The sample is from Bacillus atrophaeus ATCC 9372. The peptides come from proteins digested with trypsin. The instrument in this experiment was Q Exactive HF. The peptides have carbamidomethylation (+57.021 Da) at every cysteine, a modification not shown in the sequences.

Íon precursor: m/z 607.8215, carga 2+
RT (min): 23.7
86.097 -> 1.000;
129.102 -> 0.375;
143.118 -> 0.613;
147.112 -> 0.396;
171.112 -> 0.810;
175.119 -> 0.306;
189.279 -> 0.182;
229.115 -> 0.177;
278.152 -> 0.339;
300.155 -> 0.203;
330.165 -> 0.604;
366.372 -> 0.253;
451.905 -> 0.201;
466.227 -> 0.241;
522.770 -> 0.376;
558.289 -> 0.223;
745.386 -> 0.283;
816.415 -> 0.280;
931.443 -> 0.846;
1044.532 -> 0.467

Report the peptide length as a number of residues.
Its length is 12 residues.

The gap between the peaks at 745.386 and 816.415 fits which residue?
gap=71.029; residue=alanine (A); residue mass=71.037

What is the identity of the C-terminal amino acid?
It is lysine (K).

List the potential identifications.
- VALDATTHSTAK (99%)

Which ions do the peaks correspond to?
147.11 is y1 +K, 745.39 is y7, 816.42 is y8 +A, 931.44 is y9 +D, 466.23 is y9^2, 1044.53 is y10 +L, 522.77 is y10^2, 558.29 is y11^2 +A, 171.11 is b2 +VA, 129.10 is y1-H2O, 143.12 is a2, 300.16 is int. ALD, 86.10 is Imm-L/I

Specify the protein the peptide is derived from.
Uncharacterized protein (BATR1942_03655, A0ABM5LV06), residues 92 to 103.

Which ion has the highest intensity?
At m/z 86.097: Imm-L/I, corresponding to the immonium ion of leucine or isoleucine.